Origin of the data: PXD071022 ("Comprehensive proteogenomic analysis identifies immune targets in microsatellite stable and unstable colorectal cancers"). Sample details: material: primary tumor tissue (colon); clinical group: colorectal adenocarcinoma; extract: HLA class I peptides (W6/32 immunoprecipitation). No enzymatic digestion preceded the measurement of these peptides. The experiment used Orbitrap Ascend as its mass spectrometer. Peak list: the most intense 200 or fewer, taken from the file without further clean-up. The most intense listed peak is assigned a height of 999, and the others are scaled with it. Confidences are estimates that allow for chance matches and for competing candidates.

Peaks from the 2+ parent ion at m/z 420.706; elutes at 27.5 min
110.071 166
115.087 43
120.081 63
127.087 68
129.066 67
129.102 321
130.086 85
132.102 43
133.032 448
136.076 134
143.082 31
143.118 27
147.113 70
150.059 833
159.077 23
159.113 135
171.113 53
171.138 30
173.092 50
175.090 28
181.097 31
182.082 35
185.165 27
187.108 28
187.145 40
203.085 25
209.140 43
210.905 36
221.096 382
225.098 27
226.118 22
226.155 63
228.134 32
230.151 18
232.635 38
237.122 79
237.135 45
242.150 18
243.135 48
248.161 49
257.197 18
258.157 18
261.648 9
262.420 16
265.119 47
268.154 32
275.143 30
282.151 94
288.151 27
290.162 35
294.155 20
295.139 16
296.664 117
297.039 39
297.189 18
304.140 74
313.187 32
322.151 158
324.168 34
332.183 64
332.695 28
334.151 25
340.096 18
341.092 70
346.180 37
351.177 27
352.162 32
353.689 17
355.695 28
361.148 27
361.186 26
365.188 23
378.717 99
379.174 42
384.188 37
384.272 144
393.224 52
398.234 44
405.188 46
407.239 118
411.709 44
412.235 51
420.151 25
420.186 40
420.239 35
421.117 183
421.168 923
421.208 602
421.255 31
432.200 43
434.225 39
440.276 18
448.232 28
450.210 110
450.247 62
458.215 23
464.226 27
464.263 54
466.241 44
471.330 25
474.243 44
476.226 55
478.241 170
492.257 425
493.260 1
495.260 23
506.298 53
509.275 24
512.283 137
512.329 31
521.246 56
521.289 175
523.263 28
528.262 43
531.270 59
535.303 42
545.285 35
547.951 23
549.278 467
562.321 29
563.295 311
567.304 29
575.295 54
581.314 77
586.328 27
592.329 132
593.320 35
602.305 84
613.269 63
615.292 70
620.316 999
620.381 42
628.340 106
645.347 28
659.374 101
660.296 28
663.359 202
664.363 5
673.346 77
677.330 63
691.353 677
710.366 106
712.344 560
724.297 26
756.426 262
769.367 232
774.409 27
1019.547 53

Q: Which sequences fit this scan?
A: AGPSHVAAM
Assignment confidence: 99%

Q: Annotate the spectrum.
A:
  620.32 b7
  150.06 y1
  691.35 b8
  712.34 y7
  549.28 b6
  492.26 int(PSHVA)
  221.10 y2
  563.30 int(PSHVAA)
  769.37 y8
  663.36 a8
  110.07 imm H
  322.15 int(PSH)
  450.21 b5
  602.31 b7-18
  673.35 b8-18
  304.14 int(PSH-18)
  615.29 y6
  129.07 b2
  531.27 b6-18
  171.11 int(VA)
  237.14 int(HV)
  209.14 int(HV-28)
  528.26 y5
  432.20 b5-18
  115.09 int(AA-28)
  379.17 int(GPSH)
  346.18 b8^2+
  324.17 int(SHV)
  143.08 int(AA)
  275.14 b6^2+
  143.12 int(VA-28)
  225.10 int(SH)
  203.09 y2-18
  226.12 b3
  242.15 int(VAA)
  295.14 b4-18
  664.36 a8 13C
  493.26 int(PSHVA) 13C
Further peaks fit a co-eluting peptide: KTYIPPKGETK, 3+, precursor 421.24. Ions: y1 147.11, b2 230.15, y2 248.16, y4 434.23, b4 506.30, y5 562.32, y6 659.37, y7 756.43